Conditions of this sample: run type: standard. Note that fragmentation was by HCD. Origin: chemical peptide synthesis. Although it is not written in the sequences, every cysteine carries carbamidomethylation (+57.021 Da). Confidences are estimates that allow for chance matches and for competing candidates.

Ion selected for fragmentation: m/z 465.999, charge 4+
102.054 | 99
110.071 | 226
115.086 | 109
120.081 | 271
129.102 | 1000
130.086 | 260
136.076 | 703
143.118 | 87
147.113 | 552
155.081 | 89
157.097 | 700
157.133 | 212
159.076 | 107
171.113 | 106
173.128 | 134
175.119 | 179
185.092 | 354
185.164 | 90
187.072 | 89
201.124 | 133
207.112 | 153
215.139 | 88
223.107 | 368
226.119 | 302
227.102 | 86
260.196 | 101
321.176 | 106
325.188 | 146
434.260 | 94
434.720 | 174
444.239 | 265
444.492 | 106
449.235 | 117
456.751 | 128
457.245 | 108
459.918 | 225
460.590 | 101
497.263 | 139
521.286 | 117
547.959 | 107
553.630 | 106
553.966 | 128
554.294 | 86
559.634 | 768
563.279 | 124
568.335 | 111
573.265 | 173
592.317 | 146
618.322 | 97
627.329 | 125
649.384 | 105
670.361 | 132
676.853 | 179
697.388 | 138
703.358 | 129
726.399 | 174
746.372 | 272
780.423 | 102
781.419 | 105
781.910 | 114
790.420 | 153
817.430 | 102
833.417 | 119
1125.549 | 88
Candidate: SPPQVVKSEEMSKISSK (confident, 99%)
Mods: none
Molecular formula: C79H137N21O28S
Intensity explained: 47%
Observed mass: 1859.967 Da
Interpreted peaks: 102.054 [Imm-E]; 129.102 [y1-H2O+]; 130.086 [y1-NH3+]; 147.113 [y1+]; 157.097 [a2+]; 185.092 [b2+]; 321.176 [y3+]; 325.188 [PQV internal]; 434.260 [y4+]; 444.239 [y16++++]; 444.492 [y16++++ 13C]; 559.634 [y15+++]; 563.279 [y10++]; 618.322 [y11-H2O++]; 627.329 [y11++]; 649.384 [y6+]; 676.853 [y12++]; 726.399 [y13++]; 780.423 [y7+]; 781.419 [y14-H2O++]; 781.910 [y14-NH3++]; 790.420 [y14++]; 1125.549 [y10+]